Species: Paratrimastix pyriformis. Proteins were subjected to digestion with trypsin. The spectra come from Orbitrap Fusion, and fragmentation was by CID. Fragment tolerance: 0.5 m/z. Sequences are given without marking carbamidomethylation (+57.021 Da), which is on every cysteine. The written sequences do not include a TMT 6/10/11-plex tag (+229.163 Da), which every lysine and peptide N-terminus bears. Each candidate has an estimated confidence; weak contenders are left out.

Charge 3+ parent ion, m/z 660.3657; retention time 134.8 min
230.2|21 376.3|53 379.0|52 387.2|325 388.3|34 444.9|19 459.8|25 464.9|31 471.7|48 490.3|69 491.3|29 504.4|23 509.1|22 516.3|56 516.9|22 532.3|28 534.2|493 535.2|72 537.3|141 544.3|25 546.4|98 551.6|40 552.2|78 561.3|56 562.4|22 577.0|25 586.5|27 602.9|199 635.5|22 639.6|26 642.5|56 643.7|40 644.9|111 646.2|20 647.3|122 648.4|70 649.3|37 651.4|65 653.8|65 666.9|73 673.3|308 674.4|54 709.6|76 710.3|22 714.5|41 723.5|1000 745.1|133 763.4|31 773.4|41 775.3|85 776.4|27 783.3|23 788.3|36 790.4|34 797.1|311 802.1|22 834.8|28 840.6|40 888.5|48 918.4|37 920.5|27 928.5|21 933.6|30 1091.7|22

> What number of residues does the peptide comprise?
It has 16 residues.

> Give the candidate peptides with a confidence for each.
ALSTAPGTYLQLFPDR, near certain

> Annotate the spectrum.
y3: 387.2
y4: 534.2
y5: 647.3
y6: 775.3
y7: 888.5
y11 2+: 653.8
b5: 673.3
b8: 928.5
b9 2+: 546.4
b10 2+: 602.9
b12 2+: 723.5
b13 2+: 797.1
y4-H2O: 516.3
y11-H2O 2+: 644.9
b9-H2O 2+: 537.3
y4 M+1: 535.2
b5 M+1: 674.4
y6 M+1: 776.4

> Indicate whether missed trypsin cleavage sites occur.
No, none.